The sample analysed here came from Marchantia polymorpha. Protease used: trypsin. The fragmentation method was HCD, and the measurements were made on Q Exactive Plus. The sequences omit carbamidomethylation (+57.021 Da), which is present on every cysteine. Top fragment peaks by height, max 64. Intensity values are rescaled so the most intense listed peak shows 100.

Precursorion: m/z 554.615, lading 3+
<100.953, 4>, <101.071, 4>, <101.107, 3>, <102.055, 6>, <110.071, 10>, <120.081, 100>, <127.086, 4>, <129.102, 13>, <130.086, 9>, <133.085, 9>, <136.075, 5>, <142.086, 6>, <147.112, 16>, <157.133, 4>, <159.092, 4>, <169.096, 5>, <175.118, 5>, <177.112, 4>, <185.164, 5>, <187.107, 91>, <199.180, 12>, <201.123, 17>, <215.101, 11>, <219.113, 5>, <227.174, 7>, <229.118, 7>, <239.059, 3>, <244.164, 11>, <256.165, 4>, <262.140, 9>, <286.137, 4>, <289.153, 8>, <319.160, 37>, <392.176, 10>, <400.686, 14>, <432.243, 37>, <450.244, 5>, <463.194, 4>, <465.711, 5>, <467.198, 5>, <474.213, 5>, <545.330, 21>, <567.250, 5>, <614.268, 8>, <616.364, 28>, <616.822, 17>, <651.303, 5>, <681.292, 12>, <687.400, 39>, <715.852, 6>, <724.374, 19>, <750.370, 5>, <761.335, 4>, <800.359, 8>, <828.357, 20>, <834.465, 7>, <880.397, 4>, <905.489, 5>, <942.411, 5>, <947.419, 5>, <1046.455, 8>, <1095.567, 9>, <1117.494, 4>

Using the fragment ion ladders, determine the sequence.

Precursor neutral mass is 1660.823 Da (m/z 554.615, charge state 3+).

y series, read from the C-terminus, starting from water plus a proton (19.018):
y1 147.112: +128.094 = K
y2 262.140: +115.028 = D
y3 319.160: +57.020 = G
y4 432.243: +113.083 = L/I
y5 545.330: +113.087 = L/I
y6 616.364: +71.034 = A
y7 687.400: +71.036 = A
y8 834.465: +147.065 = F
y10 1095.567: +261.102 = perhaps F + N (order unknown)
How far from the last y ion to MH+? 566.26 = a gap, left open

b series | from N-terminus | start H+ (1.007):
b2 215.101: +214.094 = perhaps D + V (order unknown)
b? 567.250: +352.149 = a gap, left open
b? 681.292: +114.042 = N
b? 828.357: +147.065 = F
b? 1046.455: +218.098 = perhaps A + F (order unknown)
b? 1117.494: +71.039 = A

That gives <214.094><352.149>NFFAALLGDK; these steps do not settle the rest. L = Leu or Ile.

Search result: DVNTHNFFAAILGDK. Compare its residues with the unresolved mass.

The gap of 214.094 is DV, calculated 214.095.
The gap of 352.149 is NTH, calculated 352.150.
Peptide mass: 1660.821 Da (calculated).

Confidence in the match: 0.99
Fragment ions: 101.107 immonium K; 110.071 immonium H; 120.081 immonium F; 129.102 y1-H2O+; 130.086 y1-NH3+; 147.112 y1+; 187.107 a2+; 199.180 internal IL-CO; 215.101 b2+; 219.113 internal FA; 227.174 internal IL; 256.165 internal AAI; 262.140 y2+; 286.137 internal LGD; 319.160 y3+; 432.243 y4+; 467.198 internal NTHN; 545.330 y5+; 567.250 b5+; 616.364 y6+; 616.822 y11++; 681.292 b6+; 687.400 y7+; 715.852 y13-NH3++; 724.374 y13++; 828.357 b7+; 834.465 y8+; 1046.455 b9+; 1095.567 y10+; 1117.494 b10+